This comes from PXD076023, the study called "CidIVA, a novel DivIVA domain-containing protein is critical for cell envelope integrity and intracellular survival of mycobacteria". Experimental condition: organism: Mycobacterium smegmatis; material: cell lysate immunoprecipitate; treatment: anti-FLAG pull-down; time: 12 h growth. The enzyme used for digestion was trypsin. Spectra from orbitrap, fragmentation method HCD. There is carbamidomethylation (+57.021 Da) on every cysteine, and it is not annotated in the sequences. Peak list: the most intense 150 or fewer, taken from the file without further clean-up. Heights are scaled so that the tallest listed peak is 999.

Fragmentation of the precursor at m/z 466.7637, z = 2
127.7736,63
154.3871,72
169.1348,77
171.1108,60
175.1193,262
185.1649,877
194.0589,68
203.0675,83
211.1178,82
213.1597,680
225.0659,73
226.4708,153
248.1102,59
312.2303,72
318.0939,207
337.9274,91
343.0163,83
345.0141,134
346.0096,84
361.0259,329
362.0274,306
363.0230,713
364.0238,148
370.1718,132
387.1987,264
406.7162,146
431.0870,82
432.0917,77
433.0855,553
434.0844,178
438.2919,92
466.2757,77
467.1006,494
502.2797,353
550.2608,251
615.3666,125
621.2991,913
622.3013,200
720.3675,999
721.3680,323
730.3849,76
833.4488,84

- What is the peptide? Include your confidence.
    VLVAYPDR (99%)

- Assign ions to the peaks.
  171.1108  int(VA)
175.1193  y1
185.1649  a2
213.1597  b2
312.2303  b3
370.1718  y3-NH3
387.1987  y3
550.2608  y4
621.2991  y5
622.3013  y5 13C
720.3675  y6
721.3680  y6 13C
833.4488  y7

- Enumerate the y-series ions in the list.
  y1, y3, y4, y5, y6 and y7.